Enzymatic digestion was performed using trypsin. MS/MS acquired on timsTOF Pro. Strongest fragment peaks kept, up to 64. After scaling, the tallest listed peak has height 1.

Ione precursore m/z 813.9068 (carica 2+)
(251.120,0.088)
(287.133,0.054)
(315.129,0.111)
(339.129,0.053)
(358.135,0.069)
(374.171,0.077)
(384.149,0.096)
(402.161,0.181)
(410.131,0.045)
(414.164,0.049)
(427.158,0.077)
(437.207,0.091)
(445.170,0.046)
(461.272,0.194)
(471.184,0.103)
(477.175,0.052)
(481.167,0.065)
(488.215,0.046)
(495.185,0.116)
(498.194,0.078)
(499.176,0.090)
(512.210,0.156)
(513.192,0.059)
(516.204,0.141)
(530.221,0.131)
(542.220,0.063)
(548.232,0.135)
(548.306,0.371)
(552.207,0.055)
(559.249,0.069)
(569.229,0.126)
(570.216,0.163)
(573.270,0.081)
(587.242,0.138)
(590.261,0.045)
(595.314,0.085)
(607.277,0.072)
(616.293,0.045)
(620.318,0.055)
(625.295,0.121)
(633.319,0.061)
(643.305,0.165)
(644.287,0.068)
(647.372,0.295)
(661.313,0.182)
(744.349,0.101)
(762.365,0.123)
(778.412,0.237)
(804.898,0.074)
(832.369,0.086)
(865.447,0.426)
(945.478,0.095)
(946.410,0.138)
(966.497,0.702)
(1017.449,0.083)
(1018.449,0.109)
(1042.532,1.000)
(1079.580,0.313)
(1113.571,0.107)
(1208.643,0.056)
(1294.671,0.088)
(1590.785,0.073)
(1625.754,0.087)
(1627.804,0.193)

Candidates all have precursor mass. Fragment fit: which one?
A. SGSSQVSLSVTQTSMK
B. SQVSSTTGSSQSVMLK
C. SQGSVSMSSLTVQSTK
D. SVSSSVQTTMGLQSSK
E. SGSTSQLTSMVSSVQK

E, SGSTSQLTSMVSSVQK.

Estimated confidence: 0.99
Peak assignments: b4-H2O 315.129 | b5-H2O 402.161 | y4 461.272 | b6-H2O 530.221 | b6 548.232 | y5 548.306 | y11-H2O^2 595.314 | a7 633.319 | b7-H2O 643.305 | b7-NH3 644.287 | y6 647.372 | b7 661.313 | b8-H2O 744.349 | b8 762.365 | y7 778.412 | precursor-H2O^2 804.898 | b9-NH3 832.369 | y8 865.447 | y9 966.497 | y10 1079.580 | y12 1294.671